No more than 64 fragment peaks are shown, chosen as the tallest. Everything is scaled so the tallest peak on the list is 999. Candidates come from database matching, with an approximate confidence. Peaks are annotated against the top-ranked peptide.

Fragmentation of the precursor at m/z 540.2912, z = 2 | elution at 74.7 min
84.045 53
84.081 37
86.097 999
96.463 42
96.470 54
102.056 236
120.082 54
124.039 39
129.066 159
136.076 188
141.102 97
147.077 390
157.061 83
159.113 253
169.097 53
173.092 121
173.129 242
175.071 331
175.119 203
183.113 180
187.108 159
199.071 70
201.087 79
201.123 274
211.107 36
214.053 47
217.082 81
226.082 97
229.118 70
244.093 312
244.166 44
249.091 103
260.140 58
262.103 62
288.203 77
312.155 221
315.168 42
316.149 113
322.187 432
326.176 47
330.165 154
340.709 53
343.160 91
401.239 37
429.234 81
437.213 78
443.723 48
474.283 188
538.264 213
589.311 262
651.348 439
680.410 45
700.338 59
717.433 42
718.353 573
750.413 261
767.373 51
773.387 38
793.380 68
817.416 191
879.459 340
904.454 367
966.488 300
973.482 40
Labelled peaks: 175.119 [y1]; 322.187 [y2]; 437.213 [y3]; 538.264 [y4]; 651.348 [y5]; 326.176 [y5^2+]; 750.413 [y6]; 879.459 [y7]; 966.488 [y8]; 201.123 [b2]; 330.165 [b3]; 429.234 [b4]; 183.113 [b2-H2O]; 312.155 [b3-H2O]; 173.129 [a2]; 401.239 [a4]; 199.071 [internal-SE-H2O]; 211.107 [internal-EV-H2O]; 217.082 [internal-SE]; 229.118 [internal-EV]; 316.149 [internal-SEV]; 84.045 [immonium E-H2O]; 86.097 [immonium L/I]; 102.056 [immonium E]; 120.082 [immonium F]
Candidates:
  LSEVLTDFR	99%
PTMs: none
Formula: C48H78N12O16
Error: +1.8 ppm
Matched intensity: 51%
Bonds covered: 8 of 8
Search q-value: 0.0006
Protein's organism: Pristionchus pacificus
Residues whose order the peaks leave open: none
Probably co-isolated: SSSVEDWLR, charge 2, m/z 539.76; its peaks: 175.071 [b2]; 262.103 [b3]; 288.203 [y2]; 474.283 [y3]; 589.311 [y4]; 718.353 [y5]; 817.416 [y6]; 904.454 [y7]

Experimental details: Species listed for the study: Caenorhabditis briggsae and Pristionchus pacificus. Sample details: material: whole animals (gravid adults); genotype: wild type; treatment: IgG control (rabbit IgG); time: adult; extract: immunoprecipitation. Protein digestion was performed with trypsin. MS2 spectra: HCD, acquired on Q Exactive Plus.